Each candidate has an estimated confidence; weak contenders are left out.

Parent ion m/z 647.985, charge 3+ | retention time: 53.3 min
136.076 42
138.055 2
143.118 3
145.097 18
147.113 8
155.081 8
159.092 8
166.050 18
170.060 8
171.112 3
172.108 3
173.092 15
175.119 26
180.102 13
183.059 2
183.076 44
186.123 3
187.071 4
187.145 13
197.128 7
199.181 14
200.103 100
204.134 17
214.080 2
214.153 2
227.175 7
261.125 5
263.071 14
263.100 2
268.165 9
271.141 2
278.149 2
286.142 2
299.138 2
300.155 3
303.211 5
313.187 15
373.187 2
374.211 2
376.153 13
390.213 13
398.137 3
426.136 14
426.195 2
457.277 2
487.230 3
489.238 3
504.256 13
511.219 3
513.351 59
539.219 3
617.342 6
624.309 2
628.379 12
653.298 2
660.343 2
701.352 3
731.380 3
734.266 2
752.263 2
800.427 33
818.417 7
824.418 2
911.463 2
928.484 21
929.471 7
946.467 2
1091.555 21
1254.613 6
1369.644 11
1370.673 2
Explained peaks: y1 175.119, y2 303.211, y4 513.351, y5 628.379, y7 800.427, y8 928.484, y9 1091.555, y10 1254.613, y11 1369.644, y15+++ 624.309, b2 200.103, b3 313.187, y8-NH3 911.463, b2-NH3 183.076, a2 172.108, int(II-CO) 199.181, int(II) 227.175, int(IM[Oxidation]) 261.125, int(M[Oxidation]D) 263.071, int(IIM[Oxidation]) 374.211, int(IM[Oxidation]D) 376.153, int(M[Oxidation]DY) 426.136, int(IIM[Oxidation]D) 489.238, int(IM[Oxidation]DY) 539.219, imm. Y 136.076
Peptide: AQIIM[Oxidation]DYYQGDDPLKR
Probability correct: 0.99
Not ruled out: none found
Modifications: oxidation on M5
Formula: C85H132N22O28S
Explained intensity: 65%
Bond coverage: 12 of 15
Source protein: Class 1b ribonucleoside-diphosphate reductase subunit beta (nrdF, A0ACD4B3N1)
Location: 141-156
Residues whose order the peaks leave open: I4-M5, G10-D11, P13-L14

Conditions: Organism of origin: Microbacterium sp. Recorded for this sample: strain: HG3. Proteins were digested with trypsin. Mass spectrometer used: Q Exactive HF.